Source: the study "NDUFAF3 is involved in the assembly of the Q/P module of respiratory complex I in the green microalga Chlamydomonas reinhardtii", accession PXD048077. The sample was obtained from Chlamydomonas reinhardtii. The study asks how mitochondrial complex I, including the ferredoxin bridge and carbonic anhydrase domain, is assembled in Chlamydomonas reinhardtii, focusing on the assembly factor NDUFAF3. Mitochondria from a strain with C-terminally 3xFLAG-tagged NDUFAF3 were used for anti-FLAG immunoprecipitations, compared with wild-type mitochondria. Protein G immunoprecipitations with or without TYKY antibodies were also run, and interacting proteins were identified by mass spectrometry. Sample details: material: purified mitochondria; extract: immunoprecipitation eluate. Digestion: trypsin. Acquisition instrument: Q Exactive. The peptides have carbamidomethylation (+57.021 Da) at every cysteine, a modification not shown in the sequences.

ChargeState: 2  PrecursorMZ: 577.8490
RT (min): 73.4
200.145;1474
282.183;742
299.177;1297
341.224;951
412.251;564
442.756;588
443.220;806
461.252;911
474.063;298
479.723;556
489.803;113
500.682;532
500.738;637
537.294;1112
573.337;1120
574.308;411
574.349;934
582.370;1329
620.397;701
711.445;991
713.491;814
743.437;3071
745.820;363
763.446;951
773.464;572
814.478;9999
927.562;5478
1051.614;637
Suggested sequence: NLLAGLLEGVR
Posterior probability: 0.90
Mods: none | Precursor error: +1.3 ppm | Matched intensity: 61% | Cleavages seen: 4 of 10 | Order not shown by the fragments: N1-L2, G5-L6, L7-R11
Fragment assignments: y(8) at 814.478 | y(9) at 927.562 | y(7) at 743.437 | b(6) at 582.370 | y(5) at 573.337 | b(3) at 341.224 | y(4)-NH3 at 443.220 | b(4) at 412.251